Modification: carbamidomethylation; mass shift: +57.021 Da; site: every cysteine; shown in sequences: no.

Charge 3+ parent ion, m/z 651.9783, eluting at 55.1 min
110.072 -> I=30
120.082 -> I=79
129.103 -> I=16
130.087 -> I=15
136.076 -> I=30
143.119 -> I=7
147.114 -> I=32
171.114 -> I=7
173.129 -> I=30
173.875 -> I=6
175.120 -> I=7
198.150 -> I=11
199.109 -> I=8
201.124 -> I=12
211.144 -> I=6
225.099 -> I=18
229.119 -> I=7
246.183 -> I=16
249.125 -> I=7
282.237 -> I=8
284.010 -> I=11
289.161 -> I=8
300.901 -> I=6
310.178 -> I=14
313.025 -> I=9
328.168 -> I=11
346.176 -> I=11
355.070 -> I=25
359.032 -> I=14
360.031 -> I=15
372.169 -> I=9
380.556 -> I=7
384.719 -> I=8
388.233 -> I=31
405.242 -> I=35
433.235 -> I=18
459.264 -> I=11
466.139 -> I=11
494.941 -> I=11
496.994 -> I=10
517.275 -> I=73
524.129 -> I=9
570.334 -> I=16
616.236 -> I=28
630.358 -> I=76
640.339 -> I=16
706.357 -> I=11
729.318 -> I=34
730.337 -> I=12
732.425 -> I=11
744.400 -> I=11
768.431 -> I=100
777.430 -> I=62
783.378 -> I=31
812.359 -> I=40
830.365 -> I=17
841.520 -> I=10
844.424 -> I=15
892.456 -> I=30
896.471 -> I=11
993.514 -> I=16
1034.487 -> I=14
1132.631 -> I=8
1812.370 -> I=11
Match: SHFEDITMTDFLEVNR (99%)
PTMs: none | Calculated mass: 1952.8938 Da | Bonds covered: 13 of 15 | Protein match: Phenylethanolamine N-methyltransferase (PNMT, P11086) | Location: 92-107 | Observed mass: 1952.913 Da | Order taken from the database: S1-H2, E4-D5
Ions assigned: 120.082 (immonium F), 630.358 (y5), 517.275 (y4), 777.430 (y6), 812.359 (b7-18), 729.318 (b6), 388.233 (y3), 892.456 (y7), 110.072 (immonium H), 616.236 (b5), 225.099 (b2), 830.365 (b7), 993.514 (y8), 201.124 (int DI-28), 372.169 (b3), 289.161 (y2), 229.119 (int DI), 175.120 (y1)

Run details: Origin (species): Homo sapiens. Ion dissociation was performed by HCD.